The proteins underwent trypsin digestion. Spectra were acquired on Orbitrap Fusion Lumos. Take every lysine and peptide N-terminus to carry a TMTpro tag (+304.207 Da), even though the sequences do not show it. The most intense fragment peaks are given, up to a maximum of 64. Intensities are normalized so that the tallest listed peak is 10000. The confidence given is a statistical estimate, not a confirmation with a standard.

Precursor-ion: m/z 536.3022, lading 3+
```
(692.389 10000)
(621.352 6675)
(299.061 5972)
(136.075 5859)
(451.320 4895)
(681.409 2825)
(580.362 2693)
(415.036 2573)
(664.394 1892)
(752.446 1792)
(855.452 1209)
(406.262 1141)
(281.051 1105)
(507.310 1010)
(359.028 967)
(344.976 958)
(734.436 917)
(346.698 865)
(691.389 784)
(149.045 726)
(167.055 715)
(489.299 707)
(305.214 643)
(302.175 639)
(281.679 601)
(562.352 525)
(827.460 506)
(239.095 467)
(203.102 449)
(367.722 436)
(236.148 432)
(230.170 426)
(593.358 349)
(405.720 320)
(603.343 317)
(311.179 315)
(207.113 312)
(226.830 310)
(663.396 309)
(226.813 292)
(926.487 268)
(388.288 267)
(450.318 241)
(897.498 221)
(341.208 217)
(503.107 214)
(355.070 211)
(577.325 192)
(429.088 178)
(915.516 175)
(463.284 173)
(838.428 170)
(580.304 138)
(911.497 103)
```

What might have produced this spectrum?
1) TTNAYATEK (confidence 99%)

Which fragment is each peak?
136.075 imm. Y; 281.679 y2-H2O++; 305.214 whole tag; 341.208 y3++; 367.722 y4-H2O++; 406.262 b1; 451.320 y1; 489.299 b2-H2O; 507.310 b2; 562.352 y2-H2O; 580.362 y2; 593.358 a3; 603.343 b3-H2O; 621.352 b3; 663.396 y3-H2O; 664.394 a4; 681.409 y3; 692.389 b4; 734.436 y4-H2O; 752.446 y4; 827.460 a5; 838.428 b5-NH3; 855.452 b5; 897.498 y5-H2O; 915.516 y5; 926.487 b6

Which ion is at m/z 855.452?
The peak at m/z 855.452 is the ion b5, which here means the first 5 residues (TTNAY), charge 1+.

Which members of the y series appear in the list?
y1, y2, y3, y4 and y5.

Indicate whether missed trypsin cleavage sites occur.
None were missed.

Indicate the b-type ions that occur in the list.
b1, b2, b3, b4, b5 and b6.